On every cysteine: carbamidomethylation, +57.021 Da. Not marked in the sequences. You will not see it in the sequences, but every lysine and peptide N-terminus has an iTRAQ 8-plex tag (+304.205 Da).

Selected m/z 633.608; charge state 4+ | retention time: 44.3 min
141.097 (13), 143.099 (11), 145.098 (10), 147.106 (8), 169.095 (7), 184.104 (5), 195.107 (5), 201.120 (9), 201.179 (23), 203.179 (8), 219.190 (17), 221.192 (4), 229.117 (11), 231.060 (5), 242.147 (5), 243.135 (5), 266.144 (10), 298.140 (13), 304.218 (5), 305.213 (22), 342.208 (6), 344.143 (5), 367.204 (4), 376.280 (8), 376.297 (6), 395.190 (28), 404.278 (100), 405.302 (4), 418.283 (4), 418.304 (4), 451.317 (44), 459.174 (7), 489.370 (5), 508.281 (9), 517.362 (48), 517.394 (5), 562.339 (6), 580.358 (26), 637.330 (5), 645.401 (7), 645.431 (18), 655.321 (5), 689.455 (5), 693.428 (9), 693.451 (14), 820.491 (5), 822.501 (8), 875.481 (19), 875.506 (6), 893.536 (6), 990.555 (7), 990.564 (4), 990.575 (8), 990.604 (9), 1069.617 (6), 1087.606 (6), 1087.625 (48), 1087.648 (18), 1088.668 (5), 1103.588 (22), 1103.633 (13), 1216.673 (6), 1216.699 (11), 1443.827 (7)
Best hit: VLQN[+0.9840]DIDLLNPPAELEK isolated at M+1 (70%) / VLQN[+0.9840]DIDLLN[+0.9840]PPAELEK (15%)
Either deamidation, or the instrument picked a heavier isotope.
Measured neutral mass: 2530.403 Da (M+1 peak)
Fragment assignments (first sequence): 451.317 [y1] | 580.358 [y2] | 693.451 [y3] | 822.501 [y4] | 893.536 [y5] | 990.575 [y6] | 1087.625 [y7] | 404.278 [b1] | 517.362 [b2] | 645.431 [b3] | 875.481 [b5] | 1103.588 [b7] | 1216.673 [b8] | 1443.827 [b10] | 875.506 [y5-H2O] | 1069.617 [y7-H2O] | 376.280 [a1] | 489.370 [a2] | 229.117 [int. DI] | 231.060 [int. N[+0.9840]D] | 243.135 [int. EL] | 298.140 [int. PAE] | 344.143 [int. N[+0.9840]DI] | 395.190 [int. PPAE] | 459.174 [int. N[+0.9840]DID] | 305.213 [cleaved tag]

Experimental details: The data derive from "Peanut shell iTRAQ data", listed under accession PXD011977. Biological source: Arachis hypogaea. Conditions of this sample: run type: fraction series; material: shell; extract: high-pH reversed-phase peptide fraction; itraq channels: mixed treatment conditions. Enzyme used for proteolysis: trypsin. Acquired on TripleTOF 5600.